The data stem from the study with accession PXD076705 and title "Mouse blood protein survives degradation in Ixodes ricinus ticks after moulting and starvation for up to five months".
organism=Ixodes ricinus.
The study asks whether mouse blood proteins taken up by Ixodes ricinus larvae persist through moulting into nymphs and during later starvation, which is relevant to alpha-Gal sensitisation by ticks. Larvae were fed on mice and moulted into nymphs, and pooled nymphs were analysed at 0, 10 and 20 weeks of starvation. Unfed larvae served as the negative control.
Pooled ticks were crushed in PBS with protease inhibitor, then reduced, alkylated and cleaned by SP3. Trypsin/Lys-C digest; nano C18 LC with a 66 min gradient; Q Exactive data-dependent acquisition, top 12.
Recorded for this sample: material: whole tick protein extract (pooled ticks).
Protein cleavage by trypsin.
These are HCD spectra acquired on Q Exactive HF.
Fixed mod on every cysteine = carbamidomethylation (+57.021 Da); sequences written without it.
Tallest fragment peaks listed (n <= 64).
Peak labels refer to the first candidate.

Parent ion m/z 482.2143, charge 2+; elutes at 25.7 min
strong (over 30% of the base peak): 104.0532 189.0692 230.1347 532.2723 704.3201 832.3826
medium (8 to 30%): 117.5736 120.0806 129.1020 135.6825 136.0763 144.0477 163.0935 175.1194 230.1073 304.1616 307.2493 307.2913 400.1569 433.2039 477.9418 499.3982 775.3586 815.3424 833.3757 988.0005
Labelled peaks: Imm-M at 104.0532 | y1 at 175.1194 | b2 at 189.0692 | y2 at 304.1616 | y3 at 433.2039 | y4 at 532.2723 | y6 at 704.3201 | y7 at 775.3586 | y8 at 832.3826
ID: MGAGDVEER (prob. 99%)
Modified residues: none
Chemical formula: C37H62N12O16S
Theoretical neutral mass: 962.4127 Da
Error: +1.4 ppm
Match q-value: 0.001
Observed mass: 962.414 Da